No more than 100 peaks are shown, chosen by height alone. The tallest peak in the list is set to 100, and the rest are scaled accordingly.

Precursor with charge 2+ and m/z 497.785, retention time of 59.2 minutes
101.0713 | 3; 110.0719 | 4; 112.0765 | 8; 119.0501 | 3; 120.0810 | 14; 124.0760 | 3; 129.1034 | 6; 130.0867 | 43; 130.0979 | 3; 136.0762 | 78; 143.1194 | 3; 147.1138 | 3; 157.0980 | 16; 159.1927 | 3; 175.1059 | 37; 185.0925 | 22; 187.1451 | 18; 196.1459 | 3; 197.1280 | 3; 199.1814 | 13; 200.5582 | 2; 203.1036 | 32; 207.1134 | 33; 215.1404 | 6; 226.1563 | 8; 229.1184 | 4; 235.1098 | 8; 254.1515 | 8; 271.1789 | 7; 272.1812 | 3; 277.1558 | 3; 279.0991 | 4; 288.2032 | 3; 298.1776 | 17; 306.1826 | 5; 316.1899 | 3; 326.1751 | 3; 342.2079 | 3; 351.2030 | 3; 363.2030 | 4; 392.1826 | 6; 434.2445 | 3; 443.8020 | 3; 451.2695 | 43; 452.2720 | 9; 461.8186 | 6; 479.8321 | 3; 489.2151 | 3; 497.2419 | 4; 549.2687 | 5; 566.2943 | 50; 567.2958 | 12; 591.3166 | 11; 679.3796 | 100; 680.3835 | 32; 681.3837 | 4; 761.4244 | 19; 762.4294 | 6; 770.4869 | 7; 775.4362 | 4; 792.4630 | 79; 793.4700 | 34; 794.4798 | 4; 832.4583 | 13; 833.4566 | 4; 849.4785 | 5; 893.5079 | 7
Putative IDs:
- TTIIDYLR: 0.99
Modifications: none
Chemical formula: C45H75N11O14
Theoretical neutral mass: 993.5495 Da
Bonds covered: 6 of 7
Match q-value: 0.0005
Protein match: Translation initiation factor IF-2, mitochondrial (IFM1, P25038)
Position in protein: 159-166
Organism: Saccharomyces cerevisiae
Measured neutral mass: 993.555 Da
Stretches of unproven order: L7-R8
Matched peaks: 136.08: imm. Y, 175.11: a2, 185.09: b2-H2O, 187.15: int TI-CO, 197.13: int TI-H2O, 203.10: b2, 215.14: int TI, 229.12: int ID, 271.18: y2-NH3, 272.18: y2-NH3 13C, 277.16: int YL, 279.10: int DY, 288.20: y2, 298.18: b3-H2O, 316.19: b3, 392.18: int IDY, 434.24: y3-NH3, 451.27: y3, 452.27: y3 13C, 549.27: y4-NH3, 566.29: y4, 567.30: y4 13C, 679.38: y5, 680.38: y5 13C, 681.38: y5 13C2, 775.44: y6-NH3, 792.46: y6, 793.47: y6 13C, 794.48: y6 13C2, 893.51: y7

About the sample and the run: Source species: Saccharomyces cerevisiae. Experimental condition: material: mitochondria; genotype: wild type; method: Orbitrap Exploris 480, DDA positive mode. Digestion was done with trypsin. Fragmentation: HCD.